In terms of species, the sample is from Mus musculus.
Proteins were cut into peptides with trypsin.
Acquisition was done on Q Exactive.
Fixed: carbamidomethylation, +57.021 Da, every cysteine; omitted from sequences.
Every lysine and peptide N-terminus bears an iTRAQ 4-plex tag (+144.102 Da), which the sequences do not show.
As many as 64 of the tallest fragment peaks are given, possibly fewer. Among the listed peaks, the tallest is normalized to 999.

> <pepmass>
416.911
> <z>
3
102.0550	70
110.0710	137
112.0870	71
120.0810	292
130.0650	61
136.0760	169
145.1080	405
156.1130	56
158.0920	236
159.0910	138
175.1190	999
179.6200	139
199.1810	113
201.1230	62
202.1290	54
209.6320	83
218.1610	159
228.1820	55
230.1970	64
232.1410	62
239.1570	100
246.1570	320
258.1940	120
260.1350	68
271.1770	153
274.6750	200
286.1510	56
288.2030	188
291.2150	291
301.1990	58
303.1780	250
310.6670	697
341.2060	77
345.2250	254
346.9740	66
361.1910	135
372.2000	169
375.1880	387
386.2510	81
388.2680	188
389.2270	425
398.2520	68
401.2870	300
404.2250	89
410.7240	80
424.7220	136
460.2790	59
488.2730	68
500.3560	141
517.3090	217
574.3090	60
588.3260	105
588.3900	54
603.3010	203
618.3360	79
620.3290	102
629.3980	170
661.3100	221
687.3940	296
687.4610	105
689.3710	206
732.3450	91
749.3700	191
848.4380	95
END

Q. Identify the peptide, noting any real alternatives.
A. GRFDEVLIR (near certain, 99%)

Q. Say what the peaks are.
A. 175.1190 y1; 288.2030 y2; 401.2870 y3; 500.3560 y4; 629.3980 y5; 202.1290 b1; 179.6200 b2^2; 620.3290 b4; 310.6670 b4^2; 749.3700 b5; 375.1880 b5^2; 848.4380 b6; 424.7220 b6^2; 158.0920 y1-NH3; 271.1770 y2-NH3; 341.2060 b2-NH3; 488.2730 b3-NH3; 603.3010 b4-NH3; 732.3450 b5-NH3; 102.0550 immonium E; 112.0870 immonium R-NH3; 120.0810 immonium F; 145.1080 tag ion

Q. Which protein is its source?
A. Unconventional myosin-Ic (Myo1c, Q9WTI7), residues 635 to 643.

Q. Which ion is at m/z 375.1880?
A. Ion: b5^2. m/z: 375.1880. Corresponds to the first 5 residues (GRFDE), charge 2+.

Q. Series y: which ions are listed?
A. y1, y2, y3, y4 and y5.

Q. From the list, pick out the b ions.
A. b1, b2, b4, b5 and b6.